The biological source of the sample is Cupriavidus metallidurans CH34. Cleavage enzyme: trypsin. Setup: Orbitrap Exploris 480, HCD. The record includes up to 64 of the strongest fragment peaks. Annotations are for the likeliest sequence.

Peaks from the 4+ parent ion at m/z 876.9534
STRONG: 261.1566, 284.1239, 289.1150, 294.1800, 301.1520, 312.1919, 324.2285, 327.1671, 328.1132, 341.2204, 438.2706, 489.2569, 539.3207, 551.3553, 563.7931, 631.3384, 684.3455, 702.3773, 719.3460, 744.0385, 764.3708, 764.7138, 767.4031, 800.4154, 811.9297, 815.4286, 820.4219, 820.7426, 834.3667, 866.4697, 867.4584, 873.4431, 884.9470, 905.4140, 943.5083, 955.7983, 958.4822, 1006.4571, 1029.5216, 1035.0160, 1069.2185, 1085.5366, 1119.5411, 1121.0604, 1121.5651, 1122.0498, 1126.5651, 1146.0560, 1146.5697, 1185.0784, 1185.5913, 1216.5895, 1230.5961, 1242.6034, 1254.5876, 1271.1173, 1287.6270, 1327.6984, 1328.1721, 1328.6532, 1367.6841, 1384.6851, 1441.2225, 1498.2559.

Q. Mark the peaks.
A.
mz,ion
489.2569,y4
719.3460,y6 +TE
834.3667,y7 +D
905.4140,y8 +A
1006.4571,y9 +T
1119.5411,y10 +L
1216.5895,y11 +P
1287.6270,y12 +A
884.9470,y16++
1035.0160,y18++ +YH
1085.5366,y19++ +T
1121.0604,y20++ +A
1185.0784,y21++ +Q
1242.6034,y22++ +D
1271.1173,y23++ +G
1441.2225,y26++ +NII
301.1520,b3 +AQT
867.4584,b24+++
284.1239,b3-NH3
1327.6984,b25-NH3++
294.1800,int(TPI-H2O)
312.1919,int(TPI)
324.2285,int(PII)
327.1671,int(QTP)
341.2204,int(IIN)
438.2706,int(PIIN)
551.3553,int(PIINI)
1121.5651,y20++ M+1

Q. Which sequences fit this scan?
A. AQTPIINIIGDQATYHRPLDAPLTADTEGWAR
Conf.: 0.99

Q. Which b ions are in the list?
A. b3 and b24.

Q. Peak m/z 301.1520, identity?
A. That's b3 at m/z 301.1520, in other words the first 3 residues (AQT), charge 1+.

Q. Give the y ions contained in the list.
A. y4, y6, y7, y8, y9, y10, y11, y12, y16, y18, y19, y20, y21, y22, y23 and y26.

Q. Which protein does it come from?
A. Thiamine pyrophosphate(TPP)-requiring enzyme (Rmet_3896, Q1LGG2), residues 89 to 120.